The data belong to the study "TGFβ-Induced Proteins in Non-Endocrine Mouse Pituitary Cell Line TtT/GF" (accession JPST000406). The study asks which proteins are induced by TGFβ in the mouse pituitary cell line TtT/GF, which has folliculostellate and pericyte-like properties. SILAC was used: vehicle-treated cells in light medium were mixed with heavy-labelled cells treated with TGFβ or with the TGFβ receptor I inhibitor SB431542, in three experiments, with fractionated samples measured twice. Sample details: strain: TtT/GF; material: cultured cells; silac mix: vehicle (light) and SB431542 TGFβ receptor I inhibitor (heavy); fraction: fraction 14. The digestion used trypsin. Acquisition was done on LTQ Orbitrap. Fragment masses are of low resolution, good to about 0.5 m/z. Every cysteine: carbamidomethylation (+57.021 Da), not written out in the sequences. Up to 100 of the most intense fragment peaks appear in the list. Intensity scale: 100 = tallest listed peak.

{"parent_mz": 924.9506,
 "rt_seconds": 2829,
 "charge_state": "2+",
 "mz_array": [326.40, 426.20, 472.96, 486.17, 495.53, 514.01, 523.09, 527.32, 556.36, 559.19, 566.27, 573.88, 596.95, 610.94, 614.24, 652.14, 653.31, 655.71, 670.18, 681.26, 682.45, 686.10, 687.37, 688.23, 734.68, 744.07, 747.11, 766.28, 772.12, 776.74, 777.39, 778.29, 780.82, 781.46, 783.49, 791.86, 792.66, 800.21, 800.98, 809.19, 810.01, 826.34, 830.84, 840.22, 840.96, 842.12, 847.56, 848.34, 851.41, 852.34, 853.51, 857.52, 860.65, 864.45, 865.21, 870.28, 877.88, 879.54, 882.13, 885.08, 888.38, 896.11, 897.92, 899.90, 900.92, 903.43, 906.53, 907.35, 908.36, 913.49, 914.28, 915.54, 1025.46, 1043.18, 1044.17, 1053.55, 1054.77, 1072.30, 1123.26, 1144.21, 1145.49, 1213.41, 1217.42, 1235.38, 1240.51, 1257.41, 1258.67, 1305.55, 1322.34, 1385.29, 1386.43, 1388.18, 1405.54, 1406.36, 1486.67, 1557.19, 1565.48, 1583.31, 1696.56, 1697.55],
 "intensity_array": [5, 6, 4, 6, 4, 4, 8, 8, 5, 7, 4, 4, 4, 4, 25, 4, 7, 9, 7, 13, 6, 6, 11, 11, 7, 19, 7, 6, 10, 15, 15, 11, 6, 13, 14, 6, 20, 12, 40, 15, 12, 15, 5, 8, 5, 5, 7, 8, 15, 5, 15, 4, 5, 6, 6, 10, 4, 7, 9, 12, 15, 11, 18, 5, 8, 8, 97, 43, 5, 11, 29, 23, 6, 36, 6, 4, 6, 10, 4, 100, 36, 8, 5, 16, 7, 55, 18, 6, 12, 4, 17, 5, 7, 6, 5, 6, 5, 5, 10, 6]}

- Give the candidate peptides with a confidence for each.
  FTNTQITEHYSTCIK(+6), high, 99%

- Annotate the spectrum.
  1144.21 y9, 1257.41 y10, 800.98 y13++, 1043.18 y8, 914.28 y7, 614.24 y5, 915.54 parent-H2O++, 744.07 y12++, 1235.38 b10, 851.41 y14++, 777.39 y6, 1322.34 b11, 688.23 b6-NH3, 687.37 b6-H2O, 1696.56 b14, 1072.30 b9, 527.32 y4, 1240.51 y10-NH3, 1405.54 b12-H2O, 426.20 y3, 1025.46 y8-H2O, 1697.55 b14 iso1, 1044.17 y8 iso1, 1305.55 b11-NH3, 1565.48 b13-H2O, 1486.67 y12, 1217.42 b10-H2O

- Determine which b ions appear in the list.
  b9, b10, b11 and b14.

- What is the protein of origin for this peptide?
  Condensin complex subunit 2 (Ncaph, Q8C156), residues 97 to 111.